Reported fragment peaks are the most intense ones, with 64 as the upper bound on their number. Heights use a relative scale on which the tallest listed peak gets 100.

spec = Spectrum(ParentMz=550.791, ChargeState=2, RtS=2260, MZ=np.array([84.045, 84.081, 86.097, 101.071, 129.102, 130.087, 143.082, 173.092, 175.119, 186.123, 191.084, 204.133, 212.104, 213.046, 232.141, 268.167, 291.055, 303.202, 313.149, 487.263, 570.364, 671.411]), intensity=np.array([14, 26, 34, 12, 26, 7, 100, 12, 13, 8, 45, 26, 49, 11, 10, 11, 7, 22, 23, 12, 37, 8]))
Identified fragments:
y2: 204.133
y3: 303.202
y6: 570.364
y7: 671.411
y1-H2O: 129.102
y1-NH3: 130.087
y2-H2O: 186.123
a2: 191.084
int PAV: 268.167
int PNT: 313.149
imm K-NH3: 84.081
Top hit: SMPNTPAVVGK
Certainty: fairly high
Mods: none; Molecular formula: C47H81N13O15S; Theoretical neutral mass: 1099.5696 Da; Share of listed intensity explained: 47%; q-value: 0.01; Precursor neutral mass: 1099.567 Da; Order not shown by the fragments: S1-N4, P6-V8, G10-K11

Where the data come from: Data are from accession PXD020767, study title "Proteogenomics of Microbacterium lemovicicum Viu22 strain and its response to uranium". In terms of species, the sample is from Microbacterium sp. LEw-1055. Protease: trypsin. Acquired on Q Exactive HF.